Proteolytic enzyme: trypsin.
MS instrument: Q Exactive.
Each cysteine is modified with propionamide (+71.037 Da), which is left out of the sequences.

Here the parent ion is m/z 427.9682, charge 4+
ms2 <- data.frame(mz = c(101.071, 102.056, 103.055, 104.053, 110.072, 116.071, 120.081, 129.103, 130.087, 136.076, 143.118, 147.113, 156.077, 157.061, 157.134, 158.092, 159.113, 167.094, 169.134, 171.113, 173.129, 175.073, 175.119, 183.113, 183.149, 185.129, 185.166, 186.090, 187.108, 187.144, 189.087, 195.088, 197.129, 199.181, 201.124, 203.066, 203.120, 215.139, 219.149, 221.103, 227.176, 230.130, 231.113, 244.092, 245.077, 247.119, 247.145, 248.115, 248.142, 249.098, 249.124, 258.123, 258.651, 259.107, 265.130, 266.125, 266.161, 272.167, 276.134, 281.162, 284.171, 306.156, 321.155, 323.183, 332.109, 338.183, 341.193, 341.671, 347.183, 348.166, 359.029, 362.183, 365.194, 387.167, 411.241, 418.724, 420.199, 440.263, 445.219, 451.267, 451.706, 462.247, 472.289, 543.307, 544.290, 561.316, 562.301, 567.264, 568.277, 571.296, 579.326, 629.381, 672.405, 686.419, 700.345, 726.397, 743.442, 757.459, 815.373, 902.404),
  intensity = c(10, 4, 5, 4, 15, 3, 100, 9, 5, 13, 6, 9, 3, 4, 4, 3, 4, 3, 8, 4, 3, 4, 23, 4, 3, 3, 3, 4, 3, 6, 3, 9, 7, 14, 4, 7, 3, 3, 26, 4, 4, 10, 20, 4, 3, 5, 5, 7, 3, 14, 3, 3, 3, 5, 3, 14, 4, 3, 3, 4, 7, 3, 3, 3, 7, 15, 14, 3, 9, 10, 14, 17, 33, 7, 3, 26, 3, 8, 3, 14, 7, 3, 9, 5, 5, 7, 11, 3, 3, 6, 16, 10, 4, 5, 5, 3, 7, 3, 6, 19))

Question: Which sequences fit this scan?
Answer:
1) QHVPVFVSDEMVGHK, high

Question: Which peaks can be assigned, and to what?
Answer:
- a1+, 101.07
- imm E, 102.06
- imm M, 104.05
- imm H, 110.07
- imm F, 120.08
- y1-H2O+, 129.10
- y1-NH3+, 130.09
- y1+, 147.11
- internal VS-CO, 159.11
- internal GH-CO, 167.09
- internal VP-CO, 169.13
- internal SD-CO, 175.07
- internal VS, 187.11
- internal GH, 195.09
- internal VP, 197.13
- internal SD, 203.07
- internal VF-CO, 219.15
- internal DE, 245.08
- internal VF, 247.15
- b2-H2O+, 248.12
- b2-NH3+, 249.10
- b2+, 266.13
- y2-H2O+, 266.16
- b5++, 281.16
- y2+, 284.17
- y3-H2O+, 323.18
- internal SDE, 332.11
- y3+, 341.19
- y6-H2O++, 341.67
- b3-H2O+, 347.18
- b3-NH3+, 348.17
- b3+, 365.19
- y4+, 440.26
- b4-NH3+, 445.22
- y8++, 451.71
- b4+, 462.25
- b5-H2O+, 543.31
- b5-NH3+, 544.29
- b5+, 561.32
- y6+, 700.35
- y7+, 815.37
- y8+, 902.40

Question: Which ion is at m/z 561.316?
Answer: Ion b5+ is the peak at m/z 561.316: the first 5 residues (QHVPV), charge 1+.

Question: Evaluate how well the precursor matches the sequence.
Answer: With a calculated m/z of 427.9673, the error comes to +2.0 ppm.

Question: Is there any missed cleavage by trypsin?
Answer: No, none.

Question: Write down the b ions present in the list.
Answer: b2, b3, b4 and b5.